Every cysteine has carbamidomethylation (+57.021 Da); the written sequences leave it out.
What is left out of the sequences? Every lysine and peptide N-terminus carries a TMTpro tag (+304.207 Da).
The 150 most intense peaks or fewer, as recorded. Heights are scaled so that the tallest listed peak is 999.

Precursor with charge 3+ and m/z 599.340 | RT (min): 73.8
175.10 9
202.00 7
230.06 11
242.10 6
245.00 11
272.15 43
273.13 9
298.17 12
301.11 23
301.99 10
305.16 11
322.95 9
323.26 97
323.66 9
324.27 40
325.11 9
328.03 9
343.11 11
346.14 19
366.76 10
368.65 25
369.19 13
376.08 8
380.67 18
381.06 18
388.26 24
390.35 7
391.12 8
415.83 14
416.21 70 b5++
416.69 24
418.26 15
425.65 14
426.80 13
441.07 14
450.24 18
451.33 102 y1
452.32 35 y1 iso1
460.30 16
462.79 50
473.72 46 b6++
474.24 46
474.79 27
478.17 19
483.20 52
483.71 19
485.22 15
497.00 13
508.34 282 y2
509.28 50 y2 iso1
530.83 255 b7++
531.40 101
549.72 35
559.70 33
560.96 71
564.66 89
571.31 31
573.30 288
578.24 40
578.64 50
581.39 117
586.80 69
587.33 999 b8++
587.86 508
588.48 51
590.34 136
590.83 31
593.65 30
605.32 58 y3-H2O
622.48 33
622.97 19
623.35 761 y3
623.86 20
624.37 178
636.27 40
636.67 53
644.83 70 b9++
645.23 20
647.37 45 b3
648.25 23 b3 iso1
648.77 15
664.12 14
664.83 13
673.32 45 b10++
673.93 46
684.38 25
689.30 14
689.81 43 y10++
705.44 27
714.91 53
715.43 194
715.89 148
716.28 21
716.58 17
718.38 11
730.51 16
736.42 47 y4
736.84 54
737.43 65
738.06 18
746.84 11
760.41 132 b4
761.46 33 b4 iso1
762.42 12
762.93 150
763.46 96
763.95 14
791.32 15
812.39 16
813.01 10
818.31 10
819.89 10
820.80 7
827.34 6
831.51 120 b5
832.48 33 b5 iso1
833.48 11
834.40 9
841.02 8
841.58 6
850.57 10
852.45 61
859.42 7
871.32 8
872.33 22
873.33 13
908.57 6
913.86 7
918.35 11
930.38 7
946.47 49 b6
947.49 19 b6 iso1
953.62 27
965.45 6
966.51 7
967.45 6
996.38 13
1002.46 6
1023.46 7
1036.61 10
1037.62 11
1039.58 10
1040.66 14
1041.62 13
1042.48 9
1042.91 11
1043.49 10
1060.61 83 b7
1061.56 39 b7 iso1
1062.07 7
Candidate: LNDIADNIN[Deamidated]GK [0.99]
Formula: C65[13C]14H132N16[15N]4O26
Matched intensity: 44%
Order taken from the database: N2-D3

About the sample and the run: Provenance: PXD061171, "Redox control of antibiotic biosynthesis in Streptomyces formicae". Origin (species): Streptomyces formicae. Sample details: material: whole-cell biomass; medium: SFM agar; time: 5 days growth. Digestion protease: trypsin. Spectra from Orbitrap Eclipse, fragmentation method CID. Fragment m/z values are accurate only to about 0.5.